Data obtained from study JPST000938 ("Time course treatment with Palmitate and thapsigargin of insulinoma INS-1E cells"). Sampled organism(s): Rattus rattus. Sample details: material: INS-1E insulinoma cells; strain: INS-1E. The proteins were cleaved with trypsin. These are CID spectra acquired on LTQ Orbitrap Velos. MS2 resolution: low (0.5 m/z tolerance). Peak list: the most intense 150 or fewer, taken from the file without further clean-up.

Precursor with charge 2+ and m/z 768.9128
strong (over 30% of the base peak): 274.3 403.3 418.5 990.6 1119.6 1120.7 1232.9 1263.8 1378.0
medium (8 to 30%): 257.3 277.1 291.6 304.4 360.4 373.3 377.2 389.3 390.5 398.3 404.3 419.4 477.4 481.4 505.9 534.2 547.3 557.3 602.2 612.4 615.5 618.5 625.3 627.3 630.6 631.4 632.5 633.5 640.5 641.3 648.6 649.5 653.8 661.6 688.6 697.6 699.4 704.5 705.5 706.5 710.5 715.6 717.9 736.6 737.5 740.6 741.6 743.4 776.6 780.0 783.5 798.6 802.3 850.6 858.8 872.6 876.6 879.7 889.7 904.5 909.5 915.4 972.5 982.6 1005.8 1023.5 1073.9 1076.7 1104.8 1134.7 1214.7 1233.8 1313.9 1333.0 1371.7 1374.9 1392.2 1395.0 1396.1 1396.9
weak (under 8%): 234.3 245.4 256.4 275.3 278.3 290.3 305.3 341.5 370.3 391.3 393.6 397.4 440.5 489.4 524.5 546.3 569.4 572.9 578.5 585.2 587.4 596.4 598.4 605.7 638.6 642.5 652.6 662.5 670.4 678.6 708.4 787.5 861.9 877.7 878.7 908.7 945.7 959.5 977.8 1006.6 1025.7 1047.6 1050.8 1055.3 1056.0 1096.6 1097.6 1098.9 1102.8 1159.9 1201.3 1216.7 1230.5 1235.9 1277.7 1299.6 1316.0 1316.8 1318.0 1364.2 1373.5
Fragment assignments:
y2	274.3
y3	403.3
y7	889.7
y8	990.6
y9	1119.6
b1	418.5
b3	648.6
b4	776.6
b7	1134.7
b8	1263.8
y2-17	257.3
b3-18	630.6
y3+i	404.3
b1+i	419.4
Hits:
1. [iTRAQ8plex]-IETQTQEEVR [0.98]
Modified residues: an iTRAQ 8-plex tag on the N-terminus | Formula: C57[13C]7H109N18[15N]O24 | Calculated monoisotopic mass: 1535.8098 Da | Mass error: +0.8 ppm | Share of listed intensity explained: 22% | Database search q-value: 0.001